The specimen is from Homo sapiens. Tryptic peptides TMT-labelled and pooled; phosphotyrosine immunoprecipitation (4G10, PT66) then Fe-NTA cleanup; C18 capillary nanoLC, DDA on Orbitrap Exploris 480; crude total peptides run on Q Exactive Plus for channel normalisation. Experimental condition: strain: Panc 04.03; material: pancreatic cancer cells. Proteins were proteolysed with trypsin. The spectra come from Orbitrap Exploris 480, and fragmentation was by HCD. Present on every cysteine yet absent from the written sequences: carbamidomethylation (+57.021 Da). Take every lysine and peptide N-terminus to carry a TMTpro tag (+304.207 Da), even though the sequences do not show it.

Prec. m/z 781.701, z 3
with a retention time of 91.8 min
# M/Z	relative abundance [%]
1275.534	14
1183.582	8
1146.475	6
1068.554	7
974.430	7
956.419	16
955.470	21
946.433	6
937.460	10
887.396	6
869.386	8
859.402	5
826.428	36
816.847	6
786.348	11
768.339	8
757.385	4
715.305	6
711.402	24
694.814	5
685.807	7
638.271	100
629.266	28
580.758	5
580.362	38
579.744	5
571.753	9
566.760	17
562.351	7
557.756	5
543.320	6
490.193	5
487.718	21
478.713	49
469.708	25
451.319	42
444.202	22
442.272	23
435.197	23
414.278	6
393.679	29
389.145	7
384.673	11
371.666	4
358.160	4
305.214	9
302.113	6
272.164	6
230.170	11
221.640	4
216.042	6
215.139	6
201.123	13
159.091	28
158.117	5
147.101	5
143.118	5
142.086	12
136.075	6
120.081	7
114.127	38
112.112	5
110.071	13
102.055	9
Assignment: HTY(+79.97)TSWDLEDMEK - 99%
Molecular formula: C88[13C]14H154N19[15N]4O35PS | Matched intensity: 80% | Backbone bonds with an ion: 12 of 12 | Source protein: Rho GTPase-activating protein 32 (ARHGAP32, A7KAX9) | Organism: Homo sapiens | Observed mass: 2342.081 Da
Ion assignments:
* 102.06 = imm(E)
* 110.07 = imm(H)
* 136.08 = imm(Y)
* 159.09 = imm(W)
* 216.04 = imm(Y(ph))
* 221.64 = b1++
* 272.16 = b2++
* 302.11 = int(WD)
* 305.21 = whole tag
* 358.16 = int(DLE)
* 384.67 = b3-H2O++
* 389.15 = int(SWD)
* 393.68 = b3++
* 414.28 = a1+
* 435.20 = b4-H2O++
* 442.27 = b1+
* 444.20 = b4++
* 451.32 = y1+
* 478.71 = b5-H2O++
* 487.72 = b5++
* 490.19 = int(TSWD)
* 543.32 = b2+
* 562.35 = y2-H2O+
* 571.75 = b6-H2O++
* 580.36 = y2+
* 580.76 = b6++
* 629.27 = b7-H2O++
* 638.27 = b7++
* 685.81 = b8-H2O++
* 694.81 = b8++
* 711.40 = y3+
* 768.34 = b3-H2O+
* 786.35 = b3+
* 816.85 = b10++
* 826.43 = y4+
* 859.40 = a4+
* 869.39 = b4-H2O+
* 887.40 = b4+
* 937.46 = y5-H2O+
* 946.43 = a5+
* 955.47 = y5+
* 956.42 = b5-H2O+
* 974.43 = b5+
* 1068.55 = y6+
* 1183.58 = y7+
* 1275.53 = b7+